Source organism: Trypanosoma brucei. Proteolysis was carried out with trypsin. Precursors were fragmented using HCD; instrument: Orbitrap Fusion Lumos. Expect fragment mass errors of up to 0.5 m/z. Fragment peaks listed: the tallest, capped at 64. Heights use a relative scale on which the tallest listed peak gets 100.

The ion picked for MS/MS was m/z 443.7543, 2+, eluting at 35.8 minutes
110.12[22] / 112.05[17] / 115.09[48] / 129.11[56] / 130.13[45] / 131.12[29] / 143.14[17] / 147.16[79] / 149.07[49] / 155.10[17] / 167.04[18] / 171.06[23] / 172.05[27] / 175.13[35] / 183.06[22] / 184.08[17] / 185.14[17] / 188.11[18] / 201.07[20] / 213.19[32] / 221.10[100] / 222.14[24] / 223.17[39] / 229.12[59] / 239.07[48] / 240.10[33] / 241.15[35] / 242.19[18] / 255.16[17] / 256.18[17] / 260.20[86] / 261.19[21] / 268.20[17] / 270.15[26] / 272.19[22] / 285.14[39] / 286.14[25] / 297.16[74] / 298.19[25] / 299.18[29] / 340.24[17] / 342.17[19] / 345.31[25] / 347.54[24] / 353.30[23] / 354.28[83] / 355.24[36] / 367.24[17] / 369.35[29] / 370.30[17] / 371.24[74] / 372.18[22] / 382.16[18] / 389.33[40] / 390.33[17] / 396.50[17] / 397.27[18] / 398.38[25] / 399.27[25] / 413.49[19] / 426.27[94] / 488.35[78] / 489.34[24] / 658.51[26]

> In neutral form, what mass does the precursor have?
Applying (m/z − 1.00728) × 2 yields 885.494 Da.

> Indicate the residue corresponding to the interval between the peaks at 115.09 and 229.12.
The gap amounts to 114.03; the matching residue is asparagine (N) at residue mass 114.04.

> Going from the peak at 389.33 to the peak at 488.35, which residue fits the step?
A difference of 99.02 is observed; it matches valine (V), residue mass 99.07.

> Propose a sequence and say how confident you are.
GGNGLVELK [99%]

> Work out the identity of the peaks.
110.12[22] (?) / 112.05[17] (?) / 115.09[48] (b2) / 129.11[56] (y1-H2O) / 130.13[45] (?) / 131.12[29] (?) / 143.14[17] (?) / 147.16[79] (y1) / 149.07[49] (?) / 155.10[17] (?) / 167.04[18] (?) / 171.06[23] (?) / 172.05[27] (?) / 175.13[35] (?) / 183.06[22] (?) / 184.08[17] (?) / 185.14[17] (?) / 188.11[18] (?) / 201.07[20] (a3) / 213.19[32] (?) / 221.10[100] (?) / 222.14[24] (?) / 223.17[39] (?) / 229.12[59] (b3) / 239.07[48] (?) / 240.10[33] (?) / 241.15[35] (?) / 242.19[18] (?) / 255.16[17] (?) / 256.18[17] (?) / 260.20[86] (y2) / 261.19[21] (?) / 268.20[17] (b4-H2O) / 270.15[26] (?) / 272.19[22] (?) / 285.14[39] (?) / 286.14[25] (?) / 297.16[74] (?) / 298.19[25] (?) / 299.18[29] (?) / 340.24[17] (?) / 342.17[19] (?) / 345.31[25] (?) / 347.54[24] (?) / 353.30[23] (?) / 354.28[83] (?) / 355.24[36] (?) / 367.24[17] (?) / 369.35[29] (?) / 370.30[17] (?) / 371.24[74] (?) / 372.18[22] (?) / 382.16[18] (b5-NH3) / 389.33[40] (y3) / 390.33[17] (?) / 396.50[17] (?) / 397.27[18] (?) / 398.38[25] (?) / 399.27[25] (b5) / 413.49[19] (?) / 426.27[94] (?) / 488.35[78] (y4) / 489.34[24] (y4 isotope) / 658.51[26] (y6)